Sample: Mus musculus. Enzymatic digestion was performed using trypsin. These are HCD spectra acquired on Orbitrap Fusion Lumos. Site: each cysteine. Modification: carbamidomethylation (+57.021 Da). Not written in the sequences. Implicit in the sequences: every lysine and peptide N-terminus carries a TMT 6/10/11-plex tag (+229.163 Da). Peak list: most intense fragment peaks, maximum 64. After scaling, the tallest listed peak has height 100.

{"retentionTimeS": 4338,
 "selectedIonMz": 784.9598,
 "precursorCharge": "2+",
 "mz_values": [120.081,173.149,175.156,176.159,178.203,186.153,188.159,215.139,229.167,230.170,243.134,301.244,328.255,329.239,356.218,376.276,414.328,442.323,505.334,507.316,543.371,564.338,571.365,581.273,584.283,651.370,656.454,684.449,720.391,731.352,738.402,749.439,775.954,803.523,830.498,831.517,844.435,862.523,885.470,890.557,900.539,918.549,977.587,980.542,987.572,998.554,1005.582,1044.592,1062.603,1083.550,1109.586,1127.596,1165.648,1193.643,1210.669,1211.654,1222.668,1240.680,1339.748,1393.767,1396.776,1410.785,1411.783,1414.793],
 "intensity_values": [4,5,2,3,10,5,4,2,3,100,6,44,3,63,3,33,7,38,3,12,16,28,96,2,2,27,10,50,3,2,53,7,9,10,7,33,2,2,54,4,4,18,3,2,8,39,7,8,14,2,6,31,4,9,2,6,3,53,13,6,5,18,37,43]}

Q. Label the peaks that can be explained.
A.
y1 376.276
y2 507.316
y3 564.338
y4 651.370
y5 738.402
y6 885.470
y7 998.554
y8 1127.596
y9 1240.680
b1 329.239
b2 442.323
b3 571.365
b4 684.449
b5 831.517
b6 918.549
b7 1005.582
b8 1062.603
b9 1193.643
y5-H2O 720.391
y7-H2O 980.542
y8-H2O 1109.586
y9-H2O 1222.668
b6-H2O 900.539
b7-H2O 987.572
b8-H2O 1044.592
a1 301.244
a2 414.328
a3 543.371
a4 656.454
a5 803.523
a6 890.557
a7 977.587
a9 1165.648
precursor-H2O++ 775.954
int(LE-CO) 215.139
int(LE) 243.134
int(LEL) 356.218
Imm-F 120.081
intact tag 230.170

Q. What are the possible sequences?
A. VLELFSSGMK (0.99)

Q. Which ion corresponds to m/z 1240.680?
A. m/z 1240.680: y9, the last 9 residues (LELFSSGMK), charge 1+.

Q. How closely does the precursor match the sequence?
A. The computed m/z is 784.9597; the error is therefore +0.1 ppm.

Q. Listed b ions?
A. b1, b2, b3, b4, b5, b6, b7, b8 and b9.

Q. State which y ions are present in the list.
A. y1, y2, y3, y4, y5, y6, y7, y8 and y9.